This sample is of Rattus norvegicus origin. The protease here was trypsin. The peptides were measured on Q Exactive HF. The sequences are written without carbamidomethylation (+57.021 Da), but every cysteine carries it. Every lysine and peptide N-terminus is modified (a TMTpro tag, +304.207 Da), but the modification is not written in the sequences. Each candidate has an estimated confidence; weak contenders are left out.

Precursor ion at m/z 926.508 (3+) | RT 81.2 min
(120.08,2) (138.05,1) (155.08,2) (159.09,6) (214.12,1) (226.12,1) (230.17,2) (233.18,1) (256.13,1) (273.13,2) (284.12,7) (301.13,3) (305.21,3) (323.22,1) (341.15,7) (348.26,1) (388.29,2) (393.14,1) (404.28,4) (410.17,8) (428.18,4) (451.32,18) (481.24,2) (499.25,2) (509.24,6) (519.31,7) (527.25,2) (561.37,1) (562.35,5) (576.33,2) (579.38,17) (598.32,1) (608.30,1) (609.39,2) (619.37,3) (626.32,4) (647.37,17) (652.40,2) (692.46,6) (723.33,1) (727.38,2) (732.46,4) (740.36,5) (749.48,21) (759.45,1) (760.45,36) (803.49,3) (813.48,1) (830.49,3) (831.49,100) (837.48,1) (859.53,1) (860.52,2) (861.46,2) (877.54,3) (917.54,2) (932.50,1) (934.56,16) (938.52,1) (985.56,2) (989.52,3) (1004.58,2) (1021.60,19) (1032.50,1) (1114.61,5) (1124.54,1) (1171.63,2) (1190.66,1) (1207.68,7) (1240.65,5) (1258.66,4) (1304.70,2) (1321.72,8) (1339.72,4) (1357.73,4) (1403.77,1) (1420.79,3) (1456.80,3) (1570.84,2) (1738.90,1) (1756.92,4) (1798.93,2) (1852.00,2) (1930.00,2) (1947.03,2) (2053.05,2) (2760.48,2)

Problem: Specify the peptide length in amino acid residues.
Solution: 22 residues long.

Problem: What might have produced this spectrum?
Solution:
#1 VDGALAPGEGSVVNWSGQGLQK (99%)

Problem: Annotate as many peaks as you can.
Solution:
- 451.32: y1
- 579.38: y2
- 692.46: y3
- 749.48: y4
- 877.54: y5
- 934.56: y6
- 1021.60: y7
- 1207.68: y8
- 1321.72: y9
- 1420.79: y10
- 1947.03: y16
- 404.28: b1
- 519.31: b2
- 576.33: b3
- 647.37: b4
- 760.45: b5
- 831.49: b6
- 985.56: b8
- 1114.61: b9
- 1171.63: b10
- 1258.66: b11
- 1357.73: b12
- 1456.80: b13
- 1570.84: b14
- 1756.92: b15
- 561.37: y2-H2O
- 562.35: y2-NH3
- 732.46: y4-NH3
- 860.52: y5-NH3
- 917.54: y6-NH3
- 1004.58: y7-NH3
- 1190.66: y8-NH3
- 1304.70: y9-NH3
- 1403.77: y10-NH3
- 1930.00: y16-NH3
- 813.48: b6-H2O
- 1240.65: b11-H2O
- 1339.72: b12-H2O
- 1738.90: b15-H2O
- 619.37: a4
- 803.49: a6
- 155.08: int. PG
- 214.12: int. VN
- 226.12: int. APG
- 273.13: int. NW-CO
- 284.12: int. PGE
- 301.13: int. NW
- 341.15: int. PGEG
- 428.18: int. PGEGS
- 527.25: int. PGEGSV
- 159.09: immonium W
- 305.21: cleaved tag